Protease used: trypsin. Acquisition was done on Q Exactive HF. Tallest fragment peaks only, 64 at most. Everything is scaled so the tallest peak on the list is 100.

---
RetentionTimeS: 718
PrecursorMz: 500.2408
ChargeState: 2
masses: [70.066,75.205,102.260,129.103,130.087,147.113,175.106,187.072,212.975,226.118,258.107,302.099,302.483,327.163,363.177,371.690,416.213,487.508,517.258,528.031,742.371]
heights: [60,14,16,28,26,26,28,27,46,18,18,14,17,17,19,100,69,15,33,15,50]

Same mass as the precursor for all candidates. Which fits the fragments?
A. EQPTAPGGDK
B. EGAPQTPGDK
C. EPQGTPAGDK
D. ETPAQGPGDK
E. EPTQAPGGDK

Best fit: B
b and y ions with a match: 4 for A, 7 for B, 1 for C, 2 for D and 1 for E.

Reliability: firm
What each peak is:
mz,ion
371.690,y7 2+
416.213,y4
70.066,immonium P
742.371,y7
517.258,y5
129.103,y1-H2O
187.072,b2
130.087,y1-NH3
147.113,y1
363.177,y7-NH3 2+
258.107,b3
226.118,int. PQ
327.163,int. PQT